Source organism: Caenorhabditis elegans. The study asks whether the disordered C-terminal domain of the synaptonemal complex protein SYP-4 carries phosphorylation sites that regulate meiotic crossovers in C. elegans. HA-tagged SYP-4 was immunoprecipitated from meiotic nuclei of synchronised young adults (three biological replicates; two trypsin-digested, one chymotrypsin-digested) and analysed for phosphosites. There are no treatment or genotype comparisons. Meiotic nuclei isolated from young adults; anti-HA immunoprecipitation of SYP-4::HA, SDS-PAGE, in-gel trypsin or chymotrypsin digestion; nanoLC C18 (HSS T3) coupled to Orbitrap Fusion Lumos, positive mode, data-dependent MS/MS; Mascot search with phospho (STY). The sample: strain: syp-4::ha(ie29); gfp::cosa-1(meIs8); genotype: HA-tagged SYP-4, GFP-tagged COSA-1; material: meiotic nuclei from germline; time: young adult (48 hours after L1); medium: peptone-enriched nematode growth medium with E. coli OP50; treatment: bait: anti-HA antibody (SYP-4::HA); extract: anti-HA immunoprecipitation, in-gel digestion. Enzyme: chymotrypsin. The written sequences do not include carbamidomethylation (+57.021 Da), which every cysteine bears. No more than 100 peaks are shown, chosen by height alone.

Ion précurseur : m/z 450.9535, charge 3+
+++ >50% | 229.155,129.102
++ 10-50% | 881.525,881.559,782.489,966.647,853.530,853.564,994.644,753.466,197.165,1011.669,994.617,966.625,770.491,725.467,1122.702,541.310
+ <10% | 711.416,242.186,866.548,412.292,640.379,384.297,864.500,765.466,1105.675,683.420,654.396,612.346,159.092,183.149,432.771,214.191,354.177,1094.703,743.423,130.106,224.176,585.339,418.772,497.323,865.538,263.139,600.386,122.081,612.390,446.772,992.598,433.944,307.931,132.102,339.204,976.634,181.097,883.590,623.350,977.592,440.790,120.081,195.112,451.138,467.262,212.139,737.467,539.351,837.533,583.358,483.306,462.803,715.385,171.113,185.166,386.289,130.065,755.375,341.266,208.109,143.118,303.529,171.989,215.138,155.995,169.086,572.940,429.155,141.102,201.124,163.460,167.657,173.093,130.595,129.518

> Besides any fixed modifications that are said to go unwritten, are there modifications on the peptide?
No modification to report.

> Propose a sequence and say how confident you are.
{"KIGIVDRVIQPL": 0.99}

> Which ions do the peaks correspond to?
- y2, 229.16
- b8, 881.56
- b7, 782.49
- a9, 966.65
- a8, 853.56
- b9, 994.64
- y6, 725.47
- b10, 1122.70
- b2, 242.19
- b4, 412.29
- a4, 384.30
- b7-NH3, 765.47
- b10-NH3, 1105.68
- b8-NH3(2+), 432.77
- a2, 214.19
- a10, 1094.70
- b2-H2O, 224.18
- RVIQ internal, 497.32
- y1, 132.10
- y3-H2O, 339.20
- b9-H2O, 976.63
- b3-H2O(2+), 141.10

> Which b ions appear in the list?
b2, b4, b7, b8, b9 and b10.

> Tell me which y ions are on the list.
y1, y2 and y6.